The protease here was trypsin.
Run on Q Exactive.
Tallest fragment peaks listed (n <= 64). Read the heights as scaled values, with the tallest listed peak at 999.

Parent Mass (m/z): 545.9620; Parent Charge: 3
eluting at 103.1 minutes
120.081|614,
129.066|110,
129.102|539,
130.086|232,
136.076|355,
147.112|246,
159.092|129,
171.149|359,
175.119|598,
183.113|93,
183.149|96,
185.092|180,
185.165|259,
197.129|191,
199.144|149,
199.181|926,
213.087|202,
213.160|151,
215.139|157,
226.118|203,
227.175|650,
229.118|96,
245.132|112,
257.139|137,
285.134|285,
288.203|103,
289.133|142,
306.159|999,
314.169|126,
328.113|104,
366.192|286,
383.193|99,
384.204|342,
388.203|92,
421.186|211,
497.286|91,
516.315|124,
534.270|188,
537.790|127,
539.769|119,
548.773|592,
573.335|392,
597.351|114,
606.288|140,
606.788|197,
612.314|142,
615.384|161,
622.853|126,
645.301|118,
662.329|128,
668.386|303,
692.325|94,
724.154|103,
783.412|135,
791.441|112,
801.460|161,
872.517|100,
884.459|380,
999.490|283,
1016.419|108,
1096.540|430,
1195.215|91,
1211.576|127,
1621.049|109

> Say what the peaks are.
120.081 [immonium F] | 175.119 [y1] | 199.181 [a2] | 227.175 [b2] | 314.169 [VVD internal] | 328.113 [DPD internal] | 539.769 [y9-18^2+] | 548.773 [y9^2+] | 597.351 [y4] | 606.288 [y10^2+] | 606.788 [y10^2+ iso1] | 668.386 [y5] | 783.412 [y6] | 884.459 [y7] | 999.490 [y8] | 1096.540 [y9] | 1211.576 [y10]

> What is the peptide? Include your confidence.
LLVVDPDTDAFFKR - almost certain, 99%

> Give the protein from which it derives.
Na(+)/H(+) exchange regulatory cofactor NHE-RF1 (nherf1b, A0A8P4GE43), residues 288 to 301.

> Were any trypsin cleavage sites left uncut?
1, namely after K13.

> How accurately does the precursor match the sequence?
That is an error of -1.6 ppm, since the calculated m/z is 545.9629.